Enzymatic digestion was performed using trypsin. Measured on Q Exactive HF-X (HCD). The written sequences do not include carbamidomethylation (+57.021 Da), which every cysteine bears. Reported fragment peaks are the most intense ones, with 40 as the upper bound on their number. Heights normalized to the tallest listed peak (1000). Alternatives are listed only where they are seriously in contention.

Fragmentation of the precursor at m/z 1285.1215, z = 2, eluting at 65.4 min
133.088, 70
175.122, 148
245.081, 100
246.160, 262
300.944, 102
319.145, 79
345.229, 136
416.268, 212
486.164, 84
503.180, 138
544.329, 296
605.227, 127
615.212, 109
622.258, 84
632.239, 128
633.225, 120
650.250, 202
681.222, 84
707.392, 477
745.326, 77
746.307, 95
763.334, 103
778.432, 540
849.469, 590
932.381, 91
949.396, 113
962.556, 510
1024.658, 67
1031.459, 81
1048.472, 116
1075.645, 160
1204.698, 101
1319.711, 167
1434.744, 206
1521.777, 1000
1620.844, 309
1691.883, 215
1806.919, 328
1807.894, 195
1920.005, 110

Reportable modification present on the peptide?
No, nothing to report.

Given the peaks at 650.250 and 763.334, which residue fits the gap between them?
Between the peaks lies a gap of 113.084, matching leucine or isoleucine (L/I), for which the residue mass is 113.084.

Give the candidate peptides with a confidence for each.
1. DESNGFIDAVSDDEILAAYQAVAR: 99%

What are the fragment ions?
175.122 (y1), 245.081 (b2), 246.160 (y2), 319.145 (internal-NGF), 345.229 (y3), 416.268 (y4), 503.180 (b5), 544.329 (y5), 622.258 (a6), 632.239 (b6-H2O), 633.225 (b6-NH3), 650.250 (b6), 707.392 (y6), 745.326 (b7-H2O), 746.307 (b7-NH3), 763.334 (b7), 778.432 (y7), 849.469 (y8), 932.381 (b9-NH3), 949.396 (b9), 962.556 (y9), 1048.472 (b10), 1075.645 (y10), 1319.711 (y12), 1434.744 (y13), 1521.777 (y14), 1620.844 (y15), 1691.883 (y16), 1806.919 (y17), 1920.005 (y18)

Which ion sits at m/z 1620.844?
m/z 1620.844, ion y15, the last 15 residues (VSDDEILAAYQAVAR), charge 1+.

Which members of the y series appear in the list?
y1, y2, y3, y4, y5, y6, y7, y8, y9, y10, y12, y13, y14, y15, y16, y17 and y18.

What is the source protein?
Threonine synthase (thrC, A0A1D2LFQ4, Brochothrix thermosphacta), residues 254 to 277.